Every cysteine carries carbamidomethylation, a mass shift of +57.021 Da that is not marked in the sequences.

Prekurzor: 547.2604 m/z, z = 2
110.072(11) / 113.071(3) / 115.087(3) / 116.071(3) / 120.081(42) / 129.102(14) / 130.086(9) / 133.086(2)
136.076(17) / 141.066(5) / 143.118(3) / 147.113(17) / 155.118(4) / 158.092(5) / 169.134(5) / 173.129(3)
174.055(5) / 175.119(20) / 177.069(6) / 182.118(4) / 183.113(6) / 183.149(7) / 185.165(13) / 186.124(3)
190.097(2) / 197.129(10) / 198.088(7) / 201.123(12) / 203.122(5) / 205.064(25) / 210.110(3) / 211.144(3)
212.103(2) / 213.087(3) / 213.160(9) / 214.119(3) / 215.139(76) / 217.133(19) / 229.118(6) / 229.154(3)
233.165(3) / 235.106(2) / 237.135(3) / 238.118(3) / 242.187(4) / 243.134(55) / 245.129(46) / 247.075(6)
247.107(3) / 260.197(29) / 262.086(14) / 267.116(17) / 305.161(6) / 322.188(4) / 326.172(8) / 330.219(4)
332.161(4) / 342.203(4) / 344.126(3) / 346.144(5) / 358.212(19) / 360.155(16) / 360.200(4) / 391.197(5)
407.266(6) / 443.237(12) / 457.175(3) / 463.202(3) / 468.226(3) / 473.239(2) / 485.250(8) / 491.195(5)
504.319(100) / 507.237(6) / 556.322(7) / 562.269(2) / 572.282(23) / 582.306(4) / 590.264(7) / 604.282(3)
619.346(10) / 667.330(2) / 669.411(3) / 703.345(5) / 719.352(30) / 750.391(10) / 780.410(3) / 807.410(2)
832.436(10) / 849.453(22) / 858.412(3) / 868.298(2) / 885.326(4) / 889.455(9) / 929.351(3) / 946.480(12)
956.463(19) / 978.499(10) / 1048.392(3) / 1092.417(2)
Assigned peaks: 175.119 (y1 +R), 322.188 (y2 +F), 485.250 (y3 +Y), 572.282 (y4 +S), 719.352 (y5 +F), 832.436 (y6 +L), 889.455 (y7 +G), 946.480 (y8 +G), 205.064 (b2 +M[+15.9949]G), 262.086 (b3 +G), 158.092 (y1-NH3), 305.161 (y2-NH3), 468.226 (y3-NH3), 141.066 (b2-CH4SO), 198.088 (b3-CH4SO), 177.069 (a2), 120.081 (immonium F), 136.076 (immonium Y)
Possible peptides:
#1 M[+15.9949]GGLFSYFR (0.99)
Elemental formula: C51H72N12O13S
Monoisotopic mass: 1092.5063 Da
Mass error: -0.0 ppm
Intensity explained: 24%
Bonds covered: 8 of 8
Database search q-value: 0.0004
Observed mass: 1092.506 Da
Order taken from the database: none

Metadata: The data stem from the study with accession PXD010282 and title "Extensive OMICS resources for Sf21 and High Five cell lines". The study covers Spodoptera frugiperda and Trichoplusia ni. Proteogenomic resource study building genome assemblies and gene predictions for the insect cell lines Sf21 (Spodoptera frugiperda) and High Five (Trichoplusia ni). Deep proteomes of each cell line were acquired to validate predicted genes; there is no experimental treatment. Experimental condition: strain: Sf21; material: cells; extract: tryptic peptides, high pH reversed-phase prefractionated; method: MaxQuant Andromeda peak list, HCD FTMS. Digestion was done with trypsin. The peak lists were processed by MaxQuant, which moves fragments of known charge to their 1+ m/z.